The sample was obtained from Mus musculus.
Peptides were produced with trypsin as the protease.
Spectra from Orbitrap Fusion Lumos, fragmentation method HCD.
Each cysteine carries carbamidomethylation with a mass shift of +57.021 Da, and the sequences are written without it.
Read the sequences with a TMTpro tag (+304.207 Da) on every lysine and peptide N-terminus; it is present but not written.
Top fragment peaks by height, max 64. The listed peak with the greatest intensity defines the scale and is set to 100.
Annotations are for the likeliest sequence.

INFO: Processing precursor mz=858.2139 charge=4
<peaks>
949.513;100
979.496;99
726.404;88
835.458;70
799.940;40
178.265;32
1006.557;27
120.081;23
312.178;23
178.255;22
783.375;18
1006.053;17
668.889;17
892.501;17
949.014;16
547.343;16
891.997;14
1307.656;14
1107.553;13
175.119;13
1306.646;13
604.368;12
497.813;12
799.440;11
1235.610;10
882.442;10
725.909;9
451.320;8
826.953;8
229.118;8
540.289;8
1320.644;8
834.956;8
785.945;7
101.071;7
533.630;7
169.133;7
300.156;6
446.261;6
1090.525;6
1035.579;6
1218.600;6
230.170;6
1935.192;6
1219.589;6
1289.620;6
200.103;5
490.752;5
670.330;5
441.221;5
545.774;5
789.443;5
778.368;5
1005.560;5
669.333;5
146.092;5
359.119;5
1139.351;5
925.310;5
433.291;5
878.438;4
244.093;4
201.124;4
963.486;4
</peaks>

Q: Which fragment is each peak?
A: 175.12 y1 | 312.18 y2 | 441.22 y3 | 540.29 y4 | 669.33 y5 | 783.38 y6 | 882.44 y7 | 979.50 y8 | 1107.55 y9 | 1235.61 y10 | 1306.65 y11 | 1218.60 y21^2 | 433.29 b2^2 | 497.81 b3^2 | 547.34 b4^2 | 604.37 b5^2 | 668.89 b6^2 | 726.40 b7^2 | 799.94 b8^2 | 835.46 b9^2 | 892.00 b10^2 | 949.51 b11^2 | 1006.05 b12^2 | 1090.53 y9-17 | 1289.62 y11-17 | 200.10 AQ internal | 201.12 EV-28 internal | 229.12 EV internal | 244.09 NE internal | 300.16 AID internal | 359.12 NEN(deam) internal | 101.07 imm. Q | 120.08 imm. F | 892.50 b10^2+i | 1006.56 b12^2+i | 1307.66 y11+i

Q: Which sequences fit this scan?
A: QKEVNEN(deam)FAIDLIAQQPVNEVEHR (95%)

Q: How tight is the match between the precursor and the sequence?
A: Calculated m/z: 858.2119; error: +2.3 ppm.

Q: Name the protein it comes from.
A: NADH dehydrogenase [ubiquinone] iron-sulfur protein 6, mitochondrial (Ndufs6, P52503), residues 52 to 75.